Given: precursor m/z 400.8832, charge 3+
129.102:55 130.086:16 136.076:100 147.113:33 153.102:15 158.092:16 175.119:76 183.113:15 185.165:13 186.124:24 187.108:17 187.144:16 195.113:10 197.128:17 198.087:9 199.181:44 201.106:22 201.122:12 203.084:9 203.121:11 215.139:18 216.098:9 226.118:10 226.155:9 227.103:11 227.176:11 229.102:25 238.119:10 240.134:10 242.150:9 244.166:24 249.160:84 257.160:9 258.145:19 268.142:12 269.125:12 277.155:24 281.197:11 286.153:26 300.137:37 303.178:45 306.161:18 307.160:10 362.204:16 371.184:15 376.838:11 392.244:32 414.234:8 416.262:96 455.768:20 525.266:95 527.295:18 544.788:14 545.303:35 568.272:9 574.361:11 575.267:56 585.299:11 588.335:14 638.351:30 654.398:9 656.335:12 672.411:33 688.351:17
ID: GKLDGNAELQR - high, 99%
Calculated monoisotopic mass: 1199.6258 Da | Error: +1.6 ppm | Explained intensity: 25% | Bond coverage: 7 of 10 | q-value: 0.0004 | Protein: Isocitrate dehydrogenase [NADP] (MGAL_10B004483, I1VYX3) | Organism: Mytilus galloprovincialis | Neutral mass: 1199.628 Da | Residues whose order the peaks leave open: G1-K2, L3-D4, G5-N6
What each peak is:
y1 +R: 175.12
y2 +Q: 303.18
y3 +L: 416.26
y4 +E: 545.30
b2 +GK: 186.12
b4 +LD: 414.23
b6 +GN: 585.30
b7 +A: 656.34
y1-NH3: 158.09
y2-NH3: 286.15
y4-H2O: 527.30
b3-H2O: 281.20
b6-NH3: 568.27

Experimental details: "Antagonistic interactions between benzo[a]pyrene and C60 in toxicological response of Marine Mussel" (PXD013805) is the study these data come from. Source organism: Mytilus galloprovincialis. Protein cleavage by trypsin. Instrument: LTQ Orbitrap Velos.